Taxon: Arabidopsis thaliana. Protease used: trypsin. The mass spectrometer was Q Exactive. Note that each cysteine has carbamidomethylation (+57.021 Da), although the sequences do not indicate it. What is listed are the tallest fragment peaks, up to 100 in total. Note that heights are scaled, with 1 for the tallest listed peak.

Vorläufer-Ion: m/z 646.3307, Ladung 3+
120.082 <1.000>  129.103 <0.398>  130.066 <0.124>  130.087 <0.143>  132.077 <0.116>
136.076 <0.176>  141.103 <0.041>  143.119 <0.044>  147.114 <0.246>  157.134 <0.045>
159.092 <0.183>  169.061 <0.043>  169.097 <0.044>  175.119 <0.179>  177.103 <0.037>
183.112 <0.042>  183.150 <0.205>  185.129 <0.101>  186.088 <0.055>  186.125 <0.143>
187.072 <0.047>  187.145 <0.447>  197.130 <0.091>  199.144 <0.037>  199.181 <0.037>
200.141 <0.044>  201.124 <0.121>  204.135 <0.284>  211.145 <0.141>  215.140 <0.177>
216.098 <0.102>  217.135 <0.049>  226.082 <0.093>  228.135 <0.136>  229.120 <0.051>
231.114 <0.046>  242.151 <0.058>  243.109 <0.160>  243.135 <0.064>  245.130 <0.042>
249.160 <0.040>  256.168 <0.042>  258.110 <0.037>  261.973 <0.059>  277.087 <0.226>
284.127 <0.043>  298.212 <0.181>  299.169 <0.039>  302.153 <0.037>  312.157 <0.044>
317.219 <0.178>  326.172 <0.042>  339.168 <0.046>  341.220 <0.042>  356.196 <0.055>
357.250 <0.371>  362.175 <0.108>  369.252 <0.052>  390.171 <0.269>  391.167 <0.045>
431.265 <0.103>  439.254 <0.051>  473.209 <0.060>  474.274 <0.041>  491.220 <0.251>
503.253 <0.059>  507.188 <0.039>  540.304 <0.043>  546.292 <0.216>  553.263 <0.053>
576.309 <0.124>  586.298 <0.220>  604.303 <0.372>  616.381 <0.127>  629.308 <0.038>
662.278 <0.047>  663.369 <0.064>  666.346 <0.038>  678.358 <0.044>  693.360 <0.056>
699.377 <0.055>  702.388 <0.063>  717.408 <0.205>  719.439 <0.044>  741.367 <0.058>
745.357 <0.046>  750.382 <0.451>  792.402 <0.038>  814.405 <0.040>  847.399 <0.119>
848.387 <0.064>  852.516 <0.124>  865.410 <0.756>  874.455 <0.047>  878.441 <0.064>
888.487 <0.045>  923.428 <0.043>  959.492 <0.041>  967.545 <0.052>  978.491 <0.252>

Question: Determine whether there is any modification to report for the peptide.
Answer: Yes, it bears oxidation on M3.

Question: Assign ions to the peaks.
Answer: 120.082 imm. F; 129.103 y1-H2O; 130.087 y1-NH3; 147.114 y1; 186.125 y2-H2O; 187.145 a2; 197.130 b2-H2O; 200.141 LN-CO internal; 201.124 LD-CO internal; 204.135 y2; 215.140 b2; 228.135 LN internal; 229.120 LD internal; 242.151 QL internal; 243.109 NQ internal; 243.135 EL internal; 277.087 M(ox)E internal; 317.219 y3; 341.220 LLN internal; 356.196 LNQ internal; 362.175 b3; 390.171 LM(ox)E internal; 431.265 y4; 473.209 b4-H2O; 491.220 b4; 503.253 LM(ox)EL internal; 540.304 b5-CH4SO; 546.292 y5; 576.309 a5; 586.298 b5-H2O; 604.303 b5; 693.360 y6; 699.377 b6-H2O; 750.382 y7; 814.405 b7-NH3; 847.399 y8-H2O; 848.387 y8-NH3; 865.410 y8; 959.492 b8; 978.491 y9

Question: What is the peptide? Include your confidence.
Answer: TLM(ox)ELLNQLDGFDNLGK (0.99)

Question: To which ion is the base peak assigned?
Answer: m/z 120.082 is due to imm. F, that is, the immonium ion of phenylalanine.

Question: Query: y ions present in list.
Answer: y1, y2, y3, y4, y5, y6, y7, y8 and y9.

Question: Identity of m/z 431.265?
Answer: The identity of the m/z 431.265 peak is y4: the last 4 residues (NLGK), charge 1+.